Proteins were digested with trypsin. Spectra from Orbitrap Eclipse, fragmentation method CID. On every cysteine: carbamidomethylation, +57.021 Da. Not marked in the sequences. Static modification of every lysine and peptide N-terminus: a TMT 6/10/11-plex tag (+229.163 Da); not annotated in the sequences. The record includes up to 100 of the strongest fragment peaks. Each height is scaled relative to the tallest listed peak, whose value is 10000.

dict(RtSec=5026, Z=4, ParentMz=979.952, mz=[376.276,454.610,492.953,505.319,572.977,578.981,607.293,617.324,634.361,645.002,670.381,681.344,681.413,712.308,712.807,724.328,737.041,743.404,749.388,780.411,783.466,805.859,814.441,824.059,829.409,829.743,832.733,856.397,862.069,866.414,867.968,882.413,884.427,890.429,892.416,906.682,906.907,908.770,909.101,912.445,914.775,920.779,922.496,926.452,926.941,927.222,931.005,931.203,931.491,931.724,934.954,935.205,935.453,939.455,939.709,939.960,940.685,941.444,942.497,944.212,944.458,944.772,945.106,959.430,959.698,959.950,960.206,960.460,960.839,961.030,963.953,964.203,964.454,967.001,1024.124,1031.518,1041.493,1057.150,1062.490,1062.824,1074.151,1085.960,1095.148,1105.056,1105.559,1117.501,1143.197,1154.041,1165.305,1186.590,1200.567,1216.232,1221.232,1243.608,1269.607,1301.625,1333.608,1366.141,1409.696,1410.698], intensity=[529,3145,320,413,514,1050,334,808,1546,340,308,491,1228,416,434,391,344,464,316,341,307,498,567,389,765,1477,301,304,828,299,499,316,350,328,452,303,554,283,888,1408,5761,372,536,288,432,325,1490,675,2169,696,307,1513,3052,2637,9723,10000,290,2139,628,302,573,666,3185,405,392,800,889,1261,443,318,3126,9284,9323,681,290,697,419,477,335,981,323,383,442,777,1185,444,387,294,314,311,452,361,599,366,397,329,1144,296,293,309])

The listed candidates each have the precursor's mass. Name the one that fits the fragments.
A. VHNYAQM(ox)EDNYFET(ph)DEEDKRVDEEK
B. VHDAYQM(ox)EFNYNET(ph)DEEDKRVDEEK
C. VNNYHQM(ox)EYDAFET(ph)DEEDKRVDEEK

A, sequence VHNYAQM(ox)EDNYFET(ph)DEEDKRVDEEK.

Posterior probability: 0.99
Identified fragments: y1 (376.276), y2 (505.319), y3 (634.361), y4 (749.388), y7^2 (681.413), y7^3 (454.610), y8^3 (492.953), y10^2 (867.968), y10^3 (578.981), y11^3 (617.324), y14^2 (1154.041), y15^3 (824.059), y16^3 (862.069), b4 (743.404), b5 (814.441), b6 (942.497), b9 (1333.608), b10^2 (724.328), b11^2 (805.859), b22^3 (1095.148), y12-98^2 (967.001), y13-98^2 (1031.518), y14-98^2 (1105.056), y15-98^2 (1186.590), y16-98^2 (1243.608), b8-18 (1200.567), b9-64 (1269.607), parent-64^4 (963.953), parent-64^4 iso1 (964.203), parent-64^4 iso2 (964.454), y14-98^2 iso1 (1105.559)